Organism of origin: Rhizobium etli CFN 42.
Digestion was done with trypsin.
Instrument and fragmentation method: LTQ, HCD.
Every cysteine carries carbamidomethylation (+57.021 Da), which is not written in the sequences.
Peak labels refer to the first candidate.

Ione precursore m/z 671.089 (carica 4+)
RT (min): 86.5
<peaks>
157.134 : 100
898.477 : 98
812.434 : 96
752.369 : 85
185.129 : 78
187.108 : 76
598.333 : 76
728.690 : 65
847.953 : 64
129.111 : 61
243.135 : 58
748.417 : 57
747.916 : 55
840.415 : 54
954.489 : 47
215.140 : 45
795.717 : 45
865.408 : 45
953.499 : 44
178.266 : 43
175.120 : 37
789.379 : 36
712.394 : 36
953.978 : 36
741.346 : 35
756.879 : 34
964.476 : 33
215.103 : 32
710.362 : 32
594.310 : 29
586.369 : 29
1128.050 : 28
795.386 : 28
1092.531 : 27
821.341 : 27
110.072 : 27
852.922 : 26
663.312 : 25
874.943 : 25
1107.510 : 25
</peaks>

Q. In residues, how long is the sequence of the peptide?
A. It contains 24 residues.

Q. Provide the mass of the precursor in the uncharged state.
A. Neutral mass: 2680.327 Da; formula: (m/z − 1.00728) × 4.

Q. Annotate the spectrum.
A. {"immonium H": 110.07, "a2": 157.13, "y1": 175.12, "b2": 185.13, "y9^2": 594.31, "y19^3": 728.69, "y5": 741.35, "y20^3": 752.37, "y12^2": 756.88, "y21^3": 795.39, "y21^3 isotope": 795.72, "y6": 840.42, "y14^2": 874.94, "y7": 953.50, "y16^2": 953.98, "y19^2": 1092.53, "y20^2": 1128.05}

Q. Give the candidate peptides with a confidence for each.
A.
1. ALLEAGGYSAHVHTSPHLVNWHER (prob. 0.99)

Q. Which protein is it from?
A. tetrahydrofolate synthase (folC, Q2KE79), residues 50 to 73.

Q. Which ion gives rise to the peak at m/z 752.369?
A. m/z 752.369 is assigned as y20^3, that is, the last 20 residues (AGGYSAHVHTSPHLVNWHER), charge 3+.